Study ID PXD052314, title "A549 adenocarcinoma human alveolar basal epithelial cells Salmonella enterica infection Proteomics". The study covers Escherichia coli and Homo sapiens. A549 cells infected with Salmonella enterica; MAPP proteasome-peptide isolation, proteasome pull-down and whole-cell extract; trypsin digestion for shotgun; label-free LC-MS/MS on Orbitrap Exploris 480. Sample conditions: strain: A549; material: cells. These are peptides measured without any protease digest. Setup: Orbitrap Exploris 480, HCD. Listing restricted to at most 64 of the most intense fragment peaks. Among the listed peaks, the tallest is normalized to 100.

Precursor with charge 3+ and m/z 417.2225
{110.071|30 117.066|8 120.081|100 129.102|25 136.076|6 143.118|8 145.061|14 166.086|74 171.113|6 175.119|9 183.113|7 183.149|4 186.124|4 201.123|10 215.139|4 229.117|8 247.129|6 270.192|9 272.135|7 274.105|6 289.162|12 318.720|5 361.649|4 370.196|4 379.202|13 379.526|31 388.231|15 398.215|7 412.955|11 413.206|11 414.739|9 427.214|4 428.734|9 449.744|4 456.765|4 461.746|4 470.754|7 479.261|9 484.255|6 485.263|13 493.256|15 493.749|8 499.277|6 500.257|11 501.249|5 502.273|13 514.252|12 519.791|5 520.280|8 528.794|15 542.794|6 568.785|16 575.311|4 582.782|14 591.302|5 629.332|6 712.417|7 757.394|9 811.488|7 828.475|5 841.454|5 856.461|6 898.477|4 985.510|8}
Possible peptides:
#1 SGEARKQVEVF (0.99)
PTMs: none; Molecular formula: C54H88N16O18; Monoisotopic mass: 1248.6463 Da; Share of listed intensity explained: 40%; Stretches of unproven order: S1-G2, A4-R5
Interpreted peaks:
117.066 a(2)+
120.081 Imm-F
145.061 b(2)+
166.086 y(1)+
274.105 b(3)+
370.196 b(7)-H2O++
379.202 b(7)++
428.734 b(8)++
484.255 b(9)-H2O++
493.256 y(4)+
501.249 b(5)+
542.794 b(10)++
629.332 b(6)+
757.394 b(7)+
856.461 b(8)+
985.510 b(9)+